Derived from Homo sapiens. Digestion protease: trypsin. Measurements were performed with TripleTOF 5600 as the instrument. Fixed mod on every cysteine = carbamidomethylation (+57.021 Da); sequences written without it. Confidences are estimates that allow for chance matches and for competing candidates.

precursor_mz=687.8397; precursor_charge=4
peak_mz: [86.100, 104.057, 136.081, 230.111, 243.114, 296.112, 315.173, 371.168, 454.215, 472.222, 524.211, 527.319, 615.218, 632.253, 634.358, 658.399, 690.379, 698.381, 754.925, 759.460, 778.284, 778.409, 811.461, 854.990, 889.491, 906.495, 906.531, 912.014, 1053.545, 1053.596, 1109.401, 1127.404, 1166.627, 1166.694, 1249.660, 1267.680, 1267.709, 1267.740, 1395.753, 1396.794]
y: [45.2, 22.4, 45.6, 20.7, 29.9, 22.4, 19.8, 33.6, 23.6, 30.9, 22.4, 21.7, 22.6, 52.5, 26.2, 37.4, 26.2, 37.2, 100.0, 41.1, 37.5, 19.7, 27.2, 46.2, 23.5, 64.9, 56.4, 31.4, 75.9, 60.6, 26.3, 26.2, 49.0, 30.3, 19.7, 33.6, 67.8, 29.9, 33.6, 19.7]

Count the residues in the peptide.
Number of residues: 23.

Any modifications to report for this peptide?
No, there is none to report.

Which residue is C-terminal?
Lysine (K)

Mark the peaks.
y5 (658.399), y6 +T (759.460), y7 +F (906.531), y8 +F (1053.596), y10 +TL (1267.709), y10^2 (634.358), y11 +Q (1395.753), y11^2 (698.381), y12^2 +L (754.925), y13^2 +L (811.461), y14^2 +S (854.990), y15^2 +N (912.014), b4 (371.168), b5 +T (472.222), b6 +C (632.253), b10 (1127.404), y7-17 (889.491), b6-17 (615.218), b7-17 (778.284), b10-18 (1109.401), internal QT (230.111)

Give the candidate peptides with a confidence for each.
* NQGATCYMNSLLQTLFFTNQLRK (prob. 0.99)

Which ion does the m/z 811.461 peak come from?
What appears at m/z 811.461 is y13^2, namely the last 13 residues (LLQTLFFTNQLRK), charge 2+.